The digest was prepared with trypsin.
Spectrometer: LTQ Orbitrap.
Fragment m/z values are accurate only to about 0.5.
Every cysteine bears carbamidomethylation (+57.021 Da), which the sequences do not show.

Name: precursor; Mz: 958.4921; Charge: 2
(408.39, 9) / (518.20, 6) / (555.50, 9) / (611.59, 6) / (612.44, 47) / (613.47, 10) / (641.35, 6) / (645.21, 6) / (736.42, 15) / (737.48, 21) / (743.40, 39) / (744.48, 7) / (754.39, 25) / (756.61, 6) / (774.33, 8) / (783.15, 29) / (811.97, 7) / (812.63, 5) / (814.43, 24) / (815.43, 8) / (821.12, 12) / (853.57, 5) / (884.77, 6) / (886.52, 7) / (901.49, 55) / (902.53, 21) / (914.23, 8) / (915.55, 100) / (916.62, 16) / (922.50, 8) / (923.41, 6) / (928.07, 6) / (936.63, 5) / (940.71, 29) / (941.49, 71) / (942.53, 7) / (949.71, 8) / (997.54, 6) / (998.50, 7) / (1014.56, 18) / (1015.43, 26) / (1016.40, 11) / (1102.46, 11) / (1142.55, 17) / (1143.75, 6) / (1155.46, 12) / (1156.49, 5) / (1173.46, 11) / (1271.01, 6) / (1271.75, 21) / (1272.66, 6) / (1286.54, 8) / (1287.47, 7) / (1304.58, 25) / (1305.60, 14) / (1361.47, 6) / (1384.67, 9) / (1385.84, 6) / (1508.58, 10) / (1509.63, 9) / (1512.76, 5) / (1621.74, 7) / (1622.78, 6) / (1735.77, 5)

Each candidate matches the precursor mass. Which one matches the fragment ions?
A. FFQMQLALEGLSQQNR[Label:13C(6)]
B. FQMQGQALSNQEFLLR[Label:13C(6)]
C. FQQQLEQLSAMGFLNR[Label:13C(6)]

C: FQQQLEQLSAMGFLNR[Label:13C(6)]. b and y ions with a match: 3 for A, 6 for B and 24 for C.

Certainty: 99%
What each peak is: y_8 = 901.49, y_5 = 612.44, y_6 = 743.40, b_8 = 1015.43, b_11 = 1304.58, y_7 = 814.43, y_11 = 1271.75, y_9 = 1014.56, y_10 = 1142.55, b_11 isotope = 1305.60, y_14^2 = 821.12, b_10-18 = 1155.46, b_10 = 1173.46, b_9 = 1102.46, b_8 isotope = 1016.40, y_5 isotope = 613.47, b_13 = 1508.58, y_3 = 408.39, y_4 = 555.50, y_12 = 1384.67, b_13 isotope = 1509.63, y_7 isotope = 815.43, p-18^2 = 949.71, b_6 = 774.33, b_11-18 = 1286.54, b_14 = 1621.74, b_8-17 = 998.50, y_6 isotope = 744.48, b_12 = 1361.47, y_12 isotope = 1385.84, y_11 isotope = 1272.66, b_5 = 645.21, b_15 = 1735.77, y_13 = 1512.76